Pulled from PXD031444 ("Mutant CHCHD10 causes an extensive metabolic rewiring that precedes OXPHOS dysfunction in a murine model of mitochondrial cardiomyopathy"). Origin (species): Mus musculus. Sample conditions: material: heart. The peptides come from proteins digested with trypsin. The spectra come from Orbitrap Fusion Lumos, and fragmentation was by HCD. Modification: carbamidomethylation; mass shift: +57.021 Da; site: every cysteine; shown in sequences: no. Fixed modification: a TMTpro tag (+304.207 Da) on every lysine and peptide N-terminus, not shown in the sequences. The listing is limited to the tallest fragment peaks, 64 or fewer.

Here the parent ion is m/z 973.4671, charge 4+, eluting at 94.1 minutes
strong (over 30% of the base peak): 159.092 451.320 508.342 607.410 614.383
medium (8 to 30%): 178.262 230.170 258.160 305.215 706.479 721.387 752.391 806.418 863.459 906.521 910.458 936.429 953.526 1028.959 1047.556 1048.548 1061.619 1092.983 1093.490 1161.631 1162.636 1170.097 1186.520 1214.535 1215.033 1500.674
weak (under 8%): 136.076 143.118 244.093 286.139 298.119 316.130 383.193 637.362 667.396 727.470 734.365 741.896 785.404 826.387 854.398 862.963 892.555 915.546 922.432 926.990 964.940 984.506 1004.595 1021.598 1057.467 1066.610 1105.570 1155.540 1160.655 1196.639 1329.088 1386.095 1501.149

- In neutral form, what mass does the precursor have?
  First m/z − 1.00728, then × 4: 3889.839 Da.

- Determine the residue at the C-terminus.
  It is lysine (K).

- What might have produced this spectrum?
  {"GGAFDGTMNGPFGHGYGEGAGEGIDDVEWVVGK": "secure"}

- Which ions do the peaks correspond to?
  y1 451.320
y2 508.342
y3 607.410
y4 706.479
y5 892.555
y6 1021.598
b4 637.362
b5 752.391
b7 910.458
b9 1155.540
b15 2+ 854.398
b18 2+ 1028.959
b19 2+ 1057.467
b20 2+ 1092.983
b23 2+ 1214.535
b26 2+ 1386.095
GEG internal 244.093
GID internal 286.139
EW-H2O internal 298.119
EW internal 316.130
Imm-Y 136.076
Imm-W 159.092
tag ion 305.215
b20 2+ iso1 1093.490
b23 2+ iso1 1215.033

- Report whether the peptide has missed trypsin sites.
  Count: 0.